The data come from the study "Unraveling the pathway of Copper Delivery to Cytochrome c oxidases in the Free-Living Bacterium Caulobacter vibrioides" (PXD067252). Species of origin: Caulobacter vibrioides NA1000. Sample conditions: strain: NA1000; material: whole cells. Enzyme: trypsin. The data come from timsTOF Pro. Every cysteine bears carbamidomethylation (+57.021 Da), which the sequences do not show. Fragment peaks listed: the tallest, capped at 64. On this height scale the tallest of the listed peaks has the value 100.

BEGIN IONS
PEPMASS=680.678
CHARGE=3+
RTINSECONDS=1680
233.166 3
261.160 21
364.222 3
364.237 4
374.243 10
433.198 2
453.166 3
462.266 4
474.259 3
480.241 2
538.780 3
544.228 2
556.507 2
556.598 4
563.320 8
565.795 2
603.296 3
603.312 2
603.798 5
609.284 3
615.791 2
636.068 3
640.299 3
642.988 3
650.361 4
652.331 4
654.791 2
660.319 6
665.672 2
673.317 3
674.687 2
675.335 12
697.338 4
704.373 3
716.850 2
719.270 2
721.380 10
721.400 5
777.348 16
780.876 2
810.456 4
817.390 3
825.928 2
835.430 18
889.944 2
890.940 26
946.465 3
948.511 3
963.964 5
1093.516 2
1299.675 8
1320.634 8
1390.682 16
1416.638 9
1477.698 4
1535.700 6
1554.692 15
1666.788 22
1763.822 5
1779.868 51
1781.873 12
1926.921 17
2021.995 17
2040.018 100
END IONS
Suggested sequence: IFILHADHEQ[+0.9840]NASTSTVR - secure, 98%
Modifications: deamidation on Q10
Calculated monoisotopic mass: 2039.0072 Da
Backbone bonds with an ion: 13 of 17
Protein: Citrate synthase (CCNA_01983, A0A0H3C985)
Location: 222-239
Species: Caulobacter vibrioides
Measured neutral mass: 2039.012 Da
Interpreted peaks:
* 233.166 = a2
* 261.160 = b2
* 364.237 = int(ILH)
* 374.243 = b3
* 462.266 = y4
* 474.259 = b8++
* 538.780 = b9++
* 563.320 = y5
* 603.296 = b10++
* 615.791 = y11++
* 660.319 = b11++
* 721.380 = y7
* 777.348 = y14++
* 780.876 = b14-H2O++
* 810.456 = b7
* 835.430 = y8
* 946.465 = y9-H2O
* 963.964 = y17++
* 1093.516 = y10
* 1390.682 = b12
* 1416.638 = y13
* 1477.698 = b13
* 1535.700 = y14-H2O
* 1666.788 = y15
* 1779.868 = y16
* 1926.921 = y17
* 2040.018 = p